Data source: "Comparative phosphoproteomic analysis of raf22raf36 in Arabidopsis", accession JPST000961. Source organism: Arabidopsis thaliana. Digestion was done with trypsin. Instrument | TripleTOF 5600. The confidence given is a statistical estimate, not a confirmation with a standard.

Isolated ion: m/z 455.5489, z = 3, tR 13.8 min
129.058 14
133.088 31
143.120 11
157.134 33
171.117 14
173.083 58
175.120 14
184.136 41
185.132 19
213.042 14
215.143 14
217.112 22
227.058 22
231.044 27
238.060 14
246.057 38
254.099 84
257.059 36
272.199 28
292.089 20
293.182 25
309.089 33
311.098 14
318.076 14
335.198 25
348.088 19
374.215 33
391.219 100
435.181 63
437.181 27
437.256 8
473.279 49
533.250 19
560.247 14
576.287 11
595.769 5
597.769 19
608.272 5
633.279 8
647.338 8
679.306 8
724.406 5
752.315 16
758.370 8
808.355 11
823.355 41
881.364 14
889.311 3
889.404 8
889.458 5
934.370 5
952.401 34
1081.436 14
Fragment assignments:
175.120  y1
374.215  y3
473.279  y4
881.364  y5
952.401  y6
1081.436  y7
597.769  y8^2
633.279  y9^2
143.120  a2
Proposed peptides:
1. VALEAC[Glutathione]VQAR [90%]
Elemental formula: C54H93N17O20S2 | Calculated mass: 1363.6224 Da | Error: +1.8 ppm | Bonds covered: 8 of 9 | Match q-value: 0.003 | Protein: Ribulose bisphosphate carboxylase large chain (rbcL, O03042) | Protein positions: 422-431 | Organism: Arabidopsis thaliana | Observed mass: 1363.625 Da